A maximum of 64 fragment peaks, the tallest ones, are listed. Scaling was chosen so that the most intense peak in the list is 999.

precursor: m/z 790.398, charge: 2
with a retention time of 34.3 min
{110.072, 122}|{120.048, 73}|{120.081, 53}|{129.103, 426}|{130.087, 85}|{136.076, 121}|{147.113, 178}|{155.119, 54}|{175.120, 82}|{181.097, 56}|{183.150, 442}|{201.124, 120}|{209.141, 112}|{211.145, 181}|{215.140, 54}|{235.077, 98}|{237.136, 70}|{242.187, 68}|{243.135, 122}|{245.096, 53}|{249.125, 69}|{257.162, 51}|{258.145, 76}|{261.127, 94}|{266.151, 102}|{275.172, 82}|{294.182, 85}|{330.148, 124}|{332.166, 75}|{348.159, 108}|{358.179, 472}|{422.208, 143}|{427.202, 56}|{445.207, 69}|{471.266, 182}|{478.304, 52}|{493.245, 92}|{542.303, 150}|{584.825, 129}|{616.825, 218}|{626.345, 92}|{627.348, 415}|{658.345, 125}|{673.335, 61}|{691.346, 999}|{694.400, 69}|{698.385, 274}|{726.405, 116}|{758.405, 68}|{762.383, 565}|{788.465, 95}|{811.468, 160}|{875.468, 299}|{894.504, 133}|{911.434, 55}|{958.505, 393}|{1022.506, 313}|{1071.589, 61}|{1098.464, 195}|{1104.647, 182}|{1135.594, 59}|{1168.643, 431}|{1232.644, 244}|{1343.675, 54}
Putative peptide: LSM(ox)PIMISPTAM(ox)QK [95%]
Mods: oxidation on M3 and oxidation on M12
Molecular formula: C67H118N16O21S3
Calculated monoisotopic mass: 1578.7820 Da
Cleavages seen: 9 of 13
Order taken from the database: L1-S2, M6-S8, P9-T10
Annotated peaks: 129.103 y1-H2O, 130.087 y1-NH3, 147.113 y1, 201.124 b2, 257.162 y2-H2O, 258.145 y2-NH3, 275.172 y2, 330.148 b3-H2O, 332.166 int. MIS, 348.159 b3, 358.179 int. M(ox)PI, 422.208 y3, 427.202 b4-H2O, 493.245 y4, 542.303 int. PIMIS, 584.825 y11-CH4SO++, 616.825 y11++, 627.348 y6-CH4SO, 673.335 y6-H2O, 691.346 y6, 758.405 parent-CH4SO++, 958.505 y9-CH4SO, 1022.506 y9, 1071.589 y10-CH4SO, 1135.594 y10, 1168.643 y11-CH4SO, 1232.644 y11

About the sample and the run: enzyme=trypsin. The technique used to fragment the peptides was HCD.